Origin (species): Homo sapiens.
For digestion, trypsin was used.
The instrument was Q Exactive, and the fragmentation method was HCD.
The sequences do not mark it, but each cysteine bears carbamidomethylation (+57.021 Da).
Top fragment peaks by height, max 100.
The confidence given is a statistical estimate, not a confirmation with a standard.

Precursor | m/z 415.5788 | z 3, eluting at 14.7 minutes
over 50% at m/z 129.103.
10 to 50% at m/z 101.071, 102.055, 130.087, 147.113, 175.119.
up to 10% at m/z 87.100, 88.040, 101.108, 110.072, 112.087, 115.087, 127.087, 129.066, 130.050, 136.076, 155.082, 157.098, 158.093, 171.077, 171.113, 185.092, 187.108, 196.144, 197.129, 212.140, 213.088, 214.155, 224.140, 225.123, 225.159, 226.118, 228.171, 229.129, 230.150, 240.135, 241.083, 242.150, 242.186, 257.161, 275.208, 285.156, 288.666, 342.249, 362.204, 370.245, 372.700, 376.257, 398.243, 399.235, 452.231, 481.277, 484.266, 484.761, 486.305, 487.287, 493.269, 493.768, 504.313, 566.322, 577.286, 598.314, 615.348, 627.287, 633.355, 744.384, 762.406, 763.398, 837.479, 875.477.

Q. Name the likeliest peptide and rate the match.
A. KKTQEEVAALK
Chance of being right: 0.85

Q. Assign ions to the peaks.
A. 147.113 [y_1]; 129.103 [b_2(2+)]; 486.305 [b_4]; 615.348 [b_5]; 744.384 [b_6]; 372.700 [b_6(2+)]; 493.269 [b_9(2+)]; 130.087 [y_1-NH3]; 242.186 [y_2-H2O]; 171.113 [b_3-NH3(2+)]; 484.266 [b_9-H2O(2+)]; 484.761 [b_9-NH3(2+)]; 101.108 [a_1]; 212.140 [int. KT-H2O]; 230.150 [int. KT]; 242.150 [int. VAA]; 101.071 [Q immonium]; 102.055 [E immonium]; 493.768 [b_9(2+) 13C]

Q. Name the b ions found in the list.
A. b2, b4, b5, b6 and b9.